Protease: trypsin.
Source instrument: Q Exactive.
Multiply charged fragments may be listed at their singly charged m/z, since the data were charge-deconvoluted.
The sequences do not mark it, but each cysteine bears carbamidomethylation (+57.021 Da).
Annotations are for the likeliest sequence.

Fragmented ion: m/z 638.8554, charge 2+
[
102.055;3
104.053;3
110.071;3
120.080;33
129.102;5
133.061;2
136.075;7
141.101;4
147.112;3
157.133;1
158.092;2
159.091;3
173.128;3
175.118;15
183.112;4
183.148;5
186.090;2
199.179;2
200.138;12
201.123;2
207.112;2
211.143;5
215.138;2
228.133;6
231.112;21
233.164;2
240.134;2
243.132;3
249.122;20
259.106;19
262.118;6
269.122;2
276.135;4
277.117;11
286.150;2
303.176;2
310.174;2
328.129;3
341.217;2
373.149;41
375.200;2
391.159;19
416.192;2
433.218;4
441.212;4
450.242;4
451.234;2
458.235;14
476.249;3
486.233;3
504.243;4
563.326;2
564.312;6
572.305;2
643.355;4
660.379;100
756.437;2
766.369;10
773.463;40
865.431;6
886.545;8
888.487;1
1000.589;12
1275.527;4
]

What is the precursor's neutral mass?
By the relation M = (m/z − 1.00728) × 2, M is 1275.696 Da.

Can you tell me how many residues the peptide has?
Residues: 10.

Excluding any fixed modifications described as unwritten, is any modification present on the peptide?
Negative.

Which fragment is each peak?
660.379 [y5]; 373.149 [b3-H2O]; 773.463 [y6]; 120.080 [imm(F)]; 249.122 [a2]; 259.106 [b2-H2O]; 391.159 [b3]; 175.118 [y1]; 1000.589 [y8]; 200.138 [int(NI-CO)]; 277.117 [b2]; 886.545 [y7]; 228.133 [int(NI)]; 262.118 [int(FN)]; 183.148 [int(LP-CO)]; 211.143 [int(LP)]; 643.355 [y5-NH3]; 450.242 [y3]; 504.243 [b4]; 433.218 [y3-NH3]; 276.135 [int(FQ)]; 476.249 [a4]; 486.233 [b4-H2O]; 102.055 [a1]; 563.326 [y4]; 756.437 [y6-NH3]; 375.200 [int(FNI)]; 341.217 [int(NIL)]; 158.092 [y1-NH3]; 286.150 [y2-NH3]; 303.176 [y2]

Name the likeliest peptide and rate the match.
EFNILPIFQR, 0.99

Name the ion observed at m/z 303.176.
m/z 303.176 is due to y2, that is, the last 2 residues (QR), charge 1+.

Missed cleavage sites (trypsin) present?
Count: 0.

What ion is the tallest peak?
What appears at m/z 660.379 is y5, namely the last 5 residues (PIFQR), charge 1+.

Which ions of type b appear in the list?
b2, b3 and b4.